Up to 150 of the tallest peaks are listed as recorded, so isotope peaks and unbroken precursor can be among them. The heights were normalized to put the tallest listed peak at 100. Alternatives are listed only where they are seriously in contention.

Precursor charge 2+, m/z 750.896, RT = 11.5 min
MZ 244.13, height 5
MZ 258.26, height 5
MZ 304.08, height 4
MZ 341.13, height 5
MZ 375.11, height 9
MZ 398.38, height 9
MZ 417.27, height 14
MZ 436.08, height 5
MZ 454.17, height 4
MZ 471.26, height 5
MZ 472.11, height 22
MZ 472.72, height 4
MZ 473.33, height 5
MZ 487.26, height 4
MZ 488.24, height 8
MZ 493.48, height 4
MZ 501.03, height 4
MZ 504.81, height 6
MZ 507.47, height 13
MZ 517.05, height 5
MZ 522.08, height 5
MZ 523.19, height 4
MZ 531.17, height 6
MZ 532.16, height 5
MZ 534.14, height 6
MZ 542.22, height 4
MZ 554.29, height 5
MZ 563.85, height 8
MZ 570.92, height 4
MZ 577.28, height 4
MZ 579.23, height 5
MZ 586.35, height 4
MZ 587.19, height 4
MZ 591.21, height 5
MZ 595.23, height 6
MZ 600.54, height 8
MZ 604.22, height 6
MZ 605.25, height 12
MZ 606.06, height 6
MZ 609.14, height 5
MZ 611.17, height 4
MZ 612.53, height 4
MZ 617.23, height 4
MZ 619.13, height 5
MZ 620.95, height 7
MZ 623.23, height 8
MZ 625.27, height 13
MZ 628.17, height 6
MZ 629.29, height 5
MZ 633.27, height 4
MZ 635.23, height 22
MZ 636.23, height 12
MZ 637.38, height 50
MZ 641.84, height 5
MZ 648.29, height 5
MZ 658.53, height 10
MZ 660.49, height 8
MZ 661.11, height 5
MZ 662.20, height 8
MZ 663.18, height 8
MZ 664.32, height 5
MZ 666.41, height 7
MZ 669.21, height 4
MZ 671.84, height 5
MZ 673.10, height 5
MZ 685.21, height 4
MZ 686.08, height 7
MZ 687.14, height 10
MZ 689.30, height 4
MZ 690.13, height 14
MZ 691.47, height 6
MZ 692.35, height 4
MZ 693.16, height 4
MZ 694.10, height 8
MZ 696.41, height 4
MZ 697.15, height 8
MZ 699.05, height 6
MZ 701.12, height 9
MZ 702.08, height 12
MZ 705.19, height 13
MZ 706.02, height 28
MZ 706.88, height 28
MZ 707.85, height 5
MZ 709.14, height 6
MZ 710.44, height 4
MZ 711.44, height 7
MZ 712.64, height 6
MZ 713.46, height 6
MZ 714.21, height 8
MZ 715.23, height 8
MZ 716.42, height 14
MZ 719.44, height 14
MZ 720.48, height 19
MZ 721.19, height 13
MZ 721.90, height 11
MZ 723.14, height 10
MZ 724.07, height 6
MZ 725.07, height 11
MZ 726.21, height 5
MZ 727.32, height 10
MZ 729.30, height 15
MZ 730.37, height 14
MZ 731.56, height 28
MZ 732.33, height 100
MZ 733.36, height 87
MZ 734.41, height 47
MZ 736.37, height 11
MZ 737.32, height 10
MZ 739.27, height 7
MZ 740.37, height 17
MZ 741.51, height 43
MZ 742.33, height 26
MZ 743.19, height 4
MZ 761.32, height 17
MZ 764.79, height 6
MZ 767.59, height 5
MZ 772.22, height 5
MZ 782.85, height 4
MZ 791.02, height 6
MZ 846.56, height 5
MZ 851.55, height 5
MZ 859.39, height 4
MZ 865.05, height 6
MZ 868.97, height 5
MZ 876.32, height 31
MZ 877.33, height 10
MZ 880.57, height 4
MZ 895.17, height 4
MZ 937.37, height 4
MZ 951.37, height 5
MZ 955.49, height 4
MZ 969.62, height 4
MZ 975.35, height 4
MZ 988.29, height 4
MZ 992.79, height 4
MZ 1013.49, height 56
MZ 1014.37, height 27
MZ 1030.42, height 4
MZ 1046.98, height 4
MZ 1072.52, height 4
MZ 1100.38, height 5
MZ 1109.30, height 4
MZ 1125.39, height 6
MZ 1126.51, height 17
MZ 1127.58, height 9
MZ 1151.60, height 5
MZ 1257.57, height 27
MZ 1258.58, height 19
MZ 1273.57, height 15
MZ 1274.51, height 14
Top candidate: VKFIHDQTSSNPK (prob. 0.99)
Elemental formula: C66H105N19O21; Calculated monoisotopic mass: 1499.7732 Da; Bond coverage: 7 of 12; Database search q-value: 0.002
Fragment assignments:
m/z 244.13: y2
m/z 633.27: y6
m/z 761.32: y7
m/z 876.32: y8
m/z 1013.49: y9
m/z 507.47: y9(2+)
m/z 1126.51: y10
m/z 1273.57: y11
m/z 637.38: y11(2+)
m/z 375.11: b3
m/z 488.24: b4
m/z 625.27: b5
m/z 740.37: b6
m/z 1257.57: b11
m/z 341.13: y3-NH3
m/z 471.26: b4-NH3
m/z 741.51: p-H2O(2+)
m/z 877.33: y8 13C
m/z 1014.37: y9 13C
m/z 1127.58: y10 13C
m/z 1258.58: b11 13C
m/z 1274.51: y11 13C

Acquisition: organism=Mus musculus. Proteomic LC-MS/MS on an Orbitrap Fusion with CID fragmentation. The sample: material: pulmonary artery smooth muscle cells; treatment: hypoxia. The protease used was trypsin. The instrument used was Orbitrap Fusion ETD. The fragment scans are low resolution (about ±0.5 m/z).